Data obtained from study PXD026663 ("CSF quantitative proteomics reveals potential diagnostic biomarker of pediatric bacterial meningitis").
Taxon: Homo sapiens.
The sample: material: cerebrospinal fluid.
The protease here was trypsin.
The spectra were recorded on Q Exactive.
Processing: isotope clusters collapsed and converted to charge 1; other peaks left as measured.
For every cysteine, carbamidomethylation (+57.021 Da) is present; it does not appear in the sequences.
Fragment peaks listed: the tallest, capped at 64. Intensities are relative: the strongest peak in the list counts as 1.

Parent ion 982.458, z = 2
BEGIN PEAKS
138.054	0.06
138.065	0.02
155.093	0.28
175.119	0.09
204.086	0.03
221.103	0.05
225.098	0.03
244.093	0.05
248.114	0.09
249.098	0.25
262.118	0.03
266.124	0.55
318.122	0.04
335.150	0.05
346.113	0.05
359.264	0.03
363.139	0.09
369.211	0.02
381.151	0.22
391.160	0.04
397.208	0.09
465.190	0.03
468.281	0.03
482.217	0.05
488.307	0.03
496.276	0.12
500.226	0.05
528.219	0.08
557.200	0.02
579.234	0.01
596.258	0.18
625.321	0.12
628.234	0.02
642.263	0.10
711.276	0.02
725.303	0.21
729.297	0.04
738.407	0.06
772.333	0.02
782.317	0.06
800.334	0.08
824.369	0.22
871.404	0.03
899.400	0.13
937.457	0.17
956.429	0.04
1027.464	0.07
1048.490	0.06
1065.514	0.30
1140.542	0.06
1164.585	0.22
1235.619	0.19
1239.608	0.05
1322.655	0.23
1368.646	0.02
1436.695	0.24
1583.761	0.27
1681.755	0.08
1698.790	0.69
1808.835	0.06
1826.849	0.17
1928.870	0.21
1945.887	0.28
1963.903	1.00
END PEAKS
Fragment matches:
175.12	y1
335.15	y2
482.22	y3
596.26	y4
725.30	y5
824.37	y6
937.46	y7
1065.51	y8
1164.59	y9
1235.62	y10
1322.66	y11
1436.70	y12
1583.76	y13
1698.79	y14
1826.85	y15
266.12	b2
381.15	b3
528.22	b4
642.26	b5
729.30	b6
800.33	b7
899.40	b8
1027.46	b9
1140.54	b10
1239.61	b11
1368.65	b12
318.12	y2-17
465.19	y3-17
579.23	y4-17
1048.49	y8-17
1681.76	y14-17
1808.84	y15-18
248.11	b2-18
249.10	b2-17
363.14	b3-18
711.28	b6-18
782.32	b7-18
500.23	a4
772.33	a7
871.40	a8
1963.90	p
244.09	internal QD
262.12	internal FN
391.16	internal QDF
First choice: HQDFNSAVQLVENFCR
P(correct): 99%
Modifications: only the fixed ones
Monoisotopic mass: 1962.9006 Da
Intensity explained: 81%
Protein match: Prothrombin (F2, P00734)
Measured neutral mass: 1962.901 Da
Stretches of unproven order: none